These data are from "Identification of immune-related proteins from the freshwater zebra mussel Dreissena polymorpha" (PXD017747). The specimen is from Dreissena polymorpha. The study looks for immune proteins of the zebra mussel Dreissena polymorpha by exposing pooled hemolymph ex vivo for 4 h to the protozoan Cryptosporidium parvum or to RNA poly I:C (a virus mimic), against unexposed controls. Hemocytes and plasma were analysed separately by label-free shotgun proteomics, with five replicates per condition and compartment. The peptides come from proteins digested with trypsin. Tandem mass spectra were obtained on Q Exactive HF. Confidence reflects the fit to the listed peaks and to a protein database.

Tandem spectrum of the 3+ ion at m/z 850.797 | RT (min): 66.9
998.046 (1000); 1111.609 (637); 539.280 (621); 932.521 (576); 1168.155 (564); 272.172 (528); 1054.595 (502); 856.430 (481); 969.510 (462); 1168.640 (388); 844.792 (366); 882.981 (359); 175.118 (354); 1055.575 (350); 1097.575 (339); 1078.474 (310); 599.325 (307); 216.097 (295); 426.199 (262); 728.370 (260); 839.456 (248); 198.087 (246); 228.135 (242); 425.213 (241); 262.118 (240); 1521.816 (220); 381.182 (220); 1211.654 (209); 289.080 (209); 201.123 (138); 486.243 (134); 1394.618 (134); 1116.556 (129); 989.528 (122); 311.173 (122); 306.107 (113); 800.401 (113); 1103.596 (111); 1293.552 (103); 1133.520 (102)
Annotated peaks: 175.118 y1, 486.243 y4, 599.325 y5, 728.370 y6, 856.430 y7, 969.510 y8, 1097.575 y9, 1521.816 y13, 882.981 y15++, 932.521 y16++, 998.046 y17++, 1054.595 y18++, 1111.609 y19++, 1168.155 y20++, 1211.654 y21++, 216.097 b2, 989.528 y17-NH3++, 198.087 b2-H2O, 311.173 b3-H2O, 425.213 b4-H2O, 426.199 b4-NH3, 539.280 b5-NH3, 839.456 b15-NH3++, 844.792 prec-H2O+++, 201.123 internal SL, 228.135 internal LN
Plausible peptides:
1. QSLNLMVSRPITIQIQELHSSR - 0.99
Mods: none
Explained intensity: 75%
Cleavages seen: 15 of 21
Protein match: Uncharacterized protein (DPMN_083591, A0A9D4BK01)
Position in protein: 7-28
Protein's organism: Dreissena polymorpha
Neutral mass: 2549.369 Da
Order taken from the database: S8-R9, P10-I13, H19-S21